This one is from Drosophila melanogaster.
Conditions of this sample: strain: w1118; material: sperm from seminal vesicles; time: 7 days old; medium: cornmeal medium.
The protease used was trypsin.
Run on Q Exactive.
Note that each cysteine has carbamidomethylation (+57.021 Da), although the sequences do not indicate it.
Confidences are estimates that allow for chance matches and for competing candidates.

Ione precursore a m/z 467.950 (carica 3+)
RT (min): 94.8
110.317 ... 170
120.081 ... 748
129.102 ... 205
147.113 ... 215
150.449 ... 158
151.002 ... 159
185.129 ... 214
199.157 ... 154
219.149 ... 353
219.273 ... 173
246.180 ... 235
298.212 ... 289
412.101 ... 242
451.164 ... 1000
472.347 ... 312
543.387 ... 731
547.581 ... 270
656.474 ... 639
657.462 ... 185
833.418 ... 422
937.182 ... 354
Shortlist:
  VFVDDGLIALIVK	fairly high, 90%
Elemental formula: C67H112N14O18 | Calculated monoisotopic mass: 1400.8279 Da | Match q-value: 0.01
Ions assigned: 120.08 = imm. F, 129.10 = y1-H2O, 147.11 = y1, 185.13 = IA internal, 219.15 = a2, 246.18 = y2, 298.21 = LIA internal, 472.35 = y4, 543.39 = y5, 656.47 = y6